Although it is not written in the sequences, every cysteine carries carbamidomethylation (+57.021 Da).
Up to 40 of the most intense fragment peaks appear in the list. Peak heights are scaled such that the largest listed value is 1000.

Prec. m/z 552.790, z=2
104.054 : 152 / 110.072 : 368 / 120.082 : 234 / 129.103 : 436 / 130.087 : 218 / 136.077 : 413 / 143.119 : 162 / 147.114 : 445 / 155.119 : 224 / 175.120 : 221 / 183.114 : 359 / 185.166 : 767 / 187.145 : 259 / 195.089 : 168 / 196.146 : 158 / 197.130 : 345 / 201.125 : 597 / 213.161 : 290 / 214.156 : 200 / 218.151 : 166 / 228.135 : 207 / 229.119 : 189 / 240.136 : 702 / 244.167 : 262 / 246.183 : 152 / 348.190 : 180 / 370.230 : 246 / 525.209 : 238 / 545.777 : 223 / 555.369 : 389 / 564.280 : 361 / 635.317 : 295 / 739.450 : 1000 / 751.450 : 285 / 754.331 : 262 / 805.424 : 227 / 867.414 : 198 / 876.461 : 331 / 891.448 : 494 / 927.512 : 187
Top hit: EVAGLAPYER
Chance of being right: 85%
Lower-ranked matches: something else (15%)
Formula: C49H77N13O16 | Calculated mass: 1103.5611 Da | Share of listed intensity explained: 23% | Observed mass: 1103.565 Da | Order not fixed by the main ion series: E1-V2, G4-L5, P7-E9
What each peak is: y1+ 175.120, y4+ 564.280, y5+ 635.317, y7+ 805.424, y8+ 876.461, b2+ 229.119, a2+ 201.125, int VAG 228.135, immonium Y 136.077

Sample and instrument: Species sampled: Candida albicans. Recorded for this sample: material: isolated mitochondria; extract: FASP trypsin digest. Digestion: trypsin. Instrument used: LTQ Orbitrap Elite. Fragmentation used: HCD.